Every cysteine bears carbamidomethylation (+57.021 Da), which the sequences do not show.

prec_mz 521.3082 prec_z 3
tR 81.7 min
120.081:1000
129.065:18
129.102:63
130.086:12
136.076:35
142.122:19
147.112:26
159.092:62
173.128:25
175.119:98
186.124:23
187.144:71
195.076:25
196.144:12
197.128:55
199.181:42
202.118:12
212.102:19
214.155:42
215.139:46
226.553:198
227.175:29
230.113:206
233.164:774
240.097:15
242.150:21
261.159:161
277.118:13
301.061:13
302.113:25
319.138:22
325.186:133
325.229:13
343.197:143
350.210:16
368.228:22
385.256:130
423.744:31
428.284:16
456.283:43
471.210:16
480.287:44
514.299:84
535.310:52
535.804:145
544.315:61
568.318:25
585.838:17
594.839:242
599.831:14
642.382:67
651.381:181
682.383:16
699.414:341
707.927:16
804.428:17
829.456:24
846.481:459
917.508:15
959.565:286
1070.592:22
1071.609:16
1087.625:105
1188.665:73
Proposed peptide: FIITQLFGKEPIR [0.50]; else FIITQIFGKEPIR [0.50]
Peak assignments for the first candidate:
120.081:1000 imm(F)
129.065:18 ?
129.102:63 ?
130.086:12 ?
136.076:35 ?
142.122:19 ?
147.112:26 ?
159.092:62 ?
173.128:25 ?
175.119:98 y1+
186.124:23 int(GK)
187.144:71 int(IT-CO)
195.076:25 ?
196.144:12 ?
197.128:55 int(IT-H2O)
199.181:42 int(II-CO)
202.118:12 int(TQ-CO)
212.102:19 int(TQ-H2O)
214.155:42 int(QL-CO)
215.139:46 int(IT)
226.553:198 ?
227.175:29 int(II)
230.113:206 int(TQ)
233.164:774 a2+
240.097:15 ?
242.150:21 int(QL)
261.159:161 b2+
277.118:13 ?
301.061:13 ?
302.113:25 ?
319.138:22 ?
325.186:133 int(ITQ-H2O)
325.229:13 ?
343.197:143 int(ITQ)
350.210:16 y6++
368.228:22 y3-NH3+
385.256:130 y3+
423.744:31 y7++
428.284:16 ?
456.283:43 int(IITQ)
471.210:16 ?
480.287:44 y8++
514.299:84 y4+
535.310:52 y9-H2O++
535.804:145 y9-NH3++
544.315:61 y9++
568.318:25 ?
585.838:17 y10-H2O++
594.839:242 y10++
599.831:14 ?
642.382:67 ?
651.381:181 y11++
682.383:16 y6-NH3+
699.414:341 y6+
707.927:16 y12++
804.428:17 ?
829.456:24 y7-NH3+
846.481:459 y7+
917.508:15 ?
959.565:286 y8+
1070.592:22 y9-NH3+
1071.609:16 ?
1087.625:105 y9+
1188.665:73 y10+

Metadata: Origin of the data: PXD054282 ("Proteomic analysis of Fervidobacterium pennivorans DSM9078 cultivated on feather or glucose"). Sample origin: Fervidobacterium pennivorans DSM 9078. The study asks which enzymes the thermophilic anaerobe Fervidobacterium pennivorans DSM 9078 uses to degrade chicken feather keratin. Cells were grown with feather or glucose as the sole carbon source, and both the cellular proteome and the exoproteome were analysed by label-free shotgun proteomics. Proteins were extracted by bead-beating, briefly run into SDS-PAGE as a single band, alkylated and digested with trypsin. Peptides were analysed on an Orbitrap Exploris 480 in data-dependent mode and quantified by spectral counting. Sample conditions: strain: DSM 9078; genome: CP003260. The enzyme used for digestion was trypsin. Instrument used: Orbitrap Exploris 480.